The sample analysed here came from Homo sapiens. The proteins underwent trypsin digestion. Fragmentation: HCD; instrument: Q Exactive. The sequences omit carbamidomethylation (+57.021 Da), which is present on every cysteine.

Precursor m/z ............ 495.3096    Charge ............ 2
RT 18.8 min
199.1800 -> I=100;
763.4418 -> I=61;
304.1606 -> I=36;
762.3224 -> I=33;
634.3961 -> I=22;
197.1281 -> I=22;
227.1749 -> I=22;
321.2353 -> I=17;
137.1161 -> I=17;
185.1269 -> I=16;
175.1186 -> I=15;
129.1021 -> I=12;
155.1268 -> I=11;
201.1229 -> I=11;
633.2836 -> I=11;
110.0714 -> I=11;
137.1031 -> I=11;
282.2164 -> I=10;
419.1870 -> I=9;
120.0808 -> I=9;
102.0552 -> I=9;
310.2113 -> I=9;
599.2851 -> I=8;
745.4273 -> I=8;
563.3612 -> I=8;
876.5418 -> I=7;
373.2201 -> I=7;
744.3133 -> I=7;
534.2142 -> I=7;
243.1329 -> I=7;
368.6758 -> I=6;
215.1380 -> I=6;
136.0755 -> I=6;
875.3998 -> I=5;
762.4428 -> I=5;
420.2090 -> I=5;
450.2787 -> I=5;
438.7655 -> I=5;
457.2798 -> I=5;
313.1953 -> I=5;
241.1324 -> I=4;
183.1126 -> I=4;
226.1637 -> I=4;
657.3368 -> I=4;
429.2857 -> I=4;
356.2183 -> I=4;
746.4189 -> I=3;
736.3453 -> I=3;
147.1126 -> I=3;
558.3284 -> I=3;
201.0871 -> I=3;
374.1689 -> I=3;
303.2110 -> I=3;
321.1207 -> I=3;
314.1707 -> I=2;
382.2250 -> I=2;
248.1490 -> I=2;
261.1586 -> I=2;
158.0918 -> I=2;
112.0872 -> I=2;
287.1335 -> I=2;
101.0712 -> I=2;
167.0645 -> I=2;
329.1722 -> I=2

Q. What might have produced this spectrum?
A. LIEALEK[Label:13C(6)15N(2)]R[Label:13C(6)15N(4)] (99%)

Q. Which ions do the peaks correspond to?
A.
- a2, 199.1800
- y6, 763.4418
- y5, 634.3961
- b2, 227.1749
- y2, 321.2353
- y1, 185.1269
- immonium E, 102.0552
- y6-H2O, 745.4273
- y4, 563.3612
- y6-H2O^2, 373.2201
- int. IE, 243.1329
- int. IE-CO, 215.1380
- y3, 450.2787
- y7^2, 438.7655
- b3, 356.2183
- y6-NH3, 746.4189
- int. EA, 201.0871
- int. IEA, 314.1707
- y6^2, 382.2250

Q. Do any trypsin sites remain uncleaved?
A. None were missed.

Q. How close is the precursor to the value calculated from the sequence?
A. Theory gives m/z 495.3091; the error is then +1.1 ppm.

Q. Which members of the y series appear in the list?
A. y1, y2, y3, y4, y5, y6 and y7.

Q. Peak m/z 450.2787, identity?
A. The ion y3 accounts for m/z 450.2787: the last 3 residues (EKR), charge 1+.